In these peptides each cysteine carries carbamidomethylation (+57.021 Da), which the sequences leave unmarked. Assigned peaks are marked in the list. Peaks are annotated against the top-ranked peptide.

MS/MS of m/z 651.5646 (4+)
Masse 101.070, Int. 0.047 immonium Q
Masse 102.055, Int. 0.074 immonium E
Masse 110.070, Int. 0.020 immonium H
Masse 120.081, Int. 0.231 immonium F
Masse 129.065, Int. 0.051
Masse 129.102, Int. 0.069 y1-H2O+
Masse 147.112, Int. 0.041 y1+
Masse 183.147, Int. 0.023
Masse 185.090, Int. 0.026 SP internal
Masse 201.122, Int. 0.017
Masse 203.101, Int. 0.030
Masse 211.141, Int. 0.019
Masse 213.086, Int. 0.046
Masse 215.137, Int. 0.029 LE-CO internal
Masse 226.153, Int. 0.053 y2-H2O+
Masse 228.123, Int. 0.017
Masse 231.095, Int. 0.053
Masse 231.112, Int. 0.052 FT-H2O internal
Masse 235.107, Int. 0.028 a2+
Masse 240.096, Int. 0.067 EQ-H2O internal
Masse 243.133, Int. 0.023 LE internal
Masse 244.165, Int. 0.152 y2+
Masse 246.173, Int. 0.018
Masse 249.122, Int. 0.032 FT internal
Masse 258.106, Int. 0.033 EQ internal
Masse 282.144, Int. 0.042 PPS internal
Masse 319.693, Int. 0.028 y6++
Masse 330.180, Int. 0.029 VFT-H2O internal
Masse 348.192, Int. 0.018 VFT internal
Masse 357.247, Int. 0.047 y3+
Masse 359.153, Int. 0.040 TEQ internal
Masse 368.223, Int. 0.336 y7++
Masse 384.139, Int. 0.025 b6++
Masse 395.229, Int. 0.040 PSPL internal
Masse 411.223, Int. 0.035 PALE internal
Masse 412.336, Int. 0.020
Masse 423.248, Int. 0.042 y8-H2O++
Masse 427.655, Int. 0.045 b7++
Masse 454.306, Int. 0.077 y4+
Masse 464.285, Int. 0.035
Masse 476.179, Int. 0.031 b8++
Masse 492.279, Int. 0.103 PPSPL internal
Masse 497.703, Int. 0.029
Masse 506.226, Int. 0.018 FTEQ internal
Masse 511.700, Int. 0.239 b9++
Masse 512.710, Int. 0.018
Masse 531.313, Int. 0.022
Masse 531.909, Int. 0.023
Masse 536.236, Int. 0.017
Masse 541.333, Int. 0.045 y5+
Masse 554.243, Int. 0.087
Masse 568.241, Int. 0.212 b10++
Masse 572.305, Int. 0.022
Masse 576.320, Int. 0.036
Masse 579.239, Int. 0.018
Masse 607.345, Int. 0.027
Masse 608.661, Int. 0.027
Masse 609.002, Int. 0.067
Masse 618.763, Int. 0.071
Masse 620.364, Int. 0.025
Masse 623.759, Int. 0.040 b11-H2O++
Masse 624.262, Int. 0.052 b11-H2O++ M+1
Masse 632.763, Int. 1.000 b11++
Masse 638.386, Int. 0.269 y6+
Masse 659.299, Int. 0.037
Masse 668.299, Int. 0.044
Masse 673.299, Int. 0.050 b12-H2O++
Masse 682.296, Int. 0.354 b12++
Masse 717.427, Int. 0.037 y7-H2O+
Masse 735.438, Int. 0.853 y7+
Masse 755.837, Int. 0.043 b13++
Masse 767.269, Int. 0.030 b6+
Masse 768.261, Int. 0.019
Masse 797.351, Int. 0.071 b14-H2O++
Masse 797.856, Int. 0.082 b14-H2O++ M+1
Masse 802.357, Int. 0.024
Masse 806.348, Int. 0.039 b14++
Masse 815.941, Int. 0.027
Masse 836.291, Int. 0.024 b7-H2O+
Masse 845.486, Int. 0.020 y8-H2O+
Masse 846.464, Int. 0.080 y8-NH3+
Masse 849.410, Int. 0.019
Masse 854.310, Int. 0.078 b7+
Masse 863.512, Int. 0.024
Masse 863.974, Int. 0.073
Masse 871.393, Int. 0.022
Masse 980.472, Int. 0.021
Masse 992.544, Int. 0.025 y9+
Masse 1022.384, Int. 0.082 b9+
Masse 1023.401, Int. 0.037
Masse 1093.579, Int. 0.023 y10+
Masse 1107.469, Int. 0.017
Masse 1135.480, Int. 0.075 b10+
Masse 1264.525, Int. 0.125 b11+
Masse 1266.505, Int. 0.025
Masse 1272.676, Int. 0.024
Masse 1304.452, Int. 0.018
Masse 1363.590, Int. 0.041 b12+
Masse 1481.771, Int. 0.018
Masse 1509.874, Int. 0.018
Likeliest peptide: DFDHHDSPALEVFTEQPPSPLPK (99%)
Explained intensity: 82%; Measured neutral mass: 2602.229 Da; Order taken from the database: D1-D6, E15-Q16

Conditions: Sample details: run type: standard. Fragmentation: HCD. Sample: chemically synthesised peptides.